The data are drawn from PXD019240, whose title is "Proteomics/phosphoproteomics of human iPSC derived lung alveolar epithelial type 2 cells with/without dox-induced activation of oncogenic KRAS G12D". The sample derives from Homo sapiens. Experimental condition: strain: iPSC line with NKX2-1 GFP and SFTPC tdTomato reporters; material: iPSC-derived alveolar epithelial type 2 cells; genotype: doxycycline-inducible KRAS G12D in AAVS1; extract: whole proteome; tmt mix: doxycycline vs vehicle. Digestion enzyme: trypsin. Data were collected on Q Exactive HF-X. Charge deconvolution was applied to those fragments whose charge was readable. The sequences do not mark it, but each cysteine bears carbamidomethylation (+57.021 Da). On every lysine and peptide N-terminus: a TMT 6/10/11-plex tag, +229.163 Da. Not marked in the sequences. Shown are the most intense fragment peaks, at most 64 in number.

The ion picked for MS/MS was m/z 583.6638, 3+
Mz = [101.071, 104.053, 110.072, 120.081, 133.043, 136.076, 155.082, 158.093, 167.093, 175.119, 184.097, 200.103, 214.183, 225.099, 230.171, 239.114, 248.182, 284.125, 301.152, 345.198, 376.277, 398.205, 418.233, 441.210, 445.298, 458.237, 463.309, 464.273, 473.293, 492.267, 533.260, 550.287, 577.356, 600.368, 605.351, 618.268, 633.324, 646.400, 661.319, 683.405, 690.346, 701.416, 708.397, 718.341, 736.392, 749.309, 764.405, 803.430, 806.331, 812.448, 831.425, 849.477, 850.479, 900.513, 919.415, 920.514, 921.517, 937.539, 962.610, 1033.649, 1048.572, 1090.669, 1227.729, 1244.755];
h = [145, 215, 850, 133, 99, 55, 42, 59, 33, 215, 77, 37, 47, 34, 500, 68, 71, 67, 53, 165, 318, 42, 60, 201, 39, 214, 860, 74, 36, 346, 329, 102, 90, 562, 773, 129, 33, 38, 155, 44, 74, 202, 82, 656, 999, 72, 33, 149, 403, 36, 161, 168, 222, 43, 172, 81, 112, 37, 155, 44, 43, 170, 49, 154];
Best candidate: DFLMLAQTHSK [99%]
Chemical formula: C73[13C]8H131N17[15N]2O21S
Calculated monoisotopic mass: 1747.9697 Da
Precursor error: -0.1 ppm
Intensity explained: 59%
Bonds covered: 10 of 10
Source protein: Oxysterol-binding protein 1 (OSBP, P22059)
Residues: 278-288
Protein's organism: Homo sapiens
Observed mass: 1747.970 Da
Residues the ladder does not order: none
Fragment assignments:
m/z 736.392: b4
m/z 463.309: y2
m/z 110.072: H immonium
m/z 605.351: b3
m/z 600.368: y3
m/z 230.171: cleaved tag
m/z 492.267: b2
m/z 376.277: y1
m/z 104.053: M immonium
m/z 701.416: y4
m/z 849.477: b5
m/z 345.198: b1
m/z 101.071: Q immonium
m/z 120.081: F immonium
m/z 577.356: a3
m/z 708.397: a4
m/z 920.514: b6
m/z 464.273: a2
m/z 239.114: int TH
m/z 301.152: int AQT
m/z 683.405: y4-H2O
m/z 900.513: y6
m/z 1048.572: b7
m/z 445.298: y2-H2O
m/z 200.103: int AQ
m/z 812.448: y5-NH3
m/z 225.099: int HS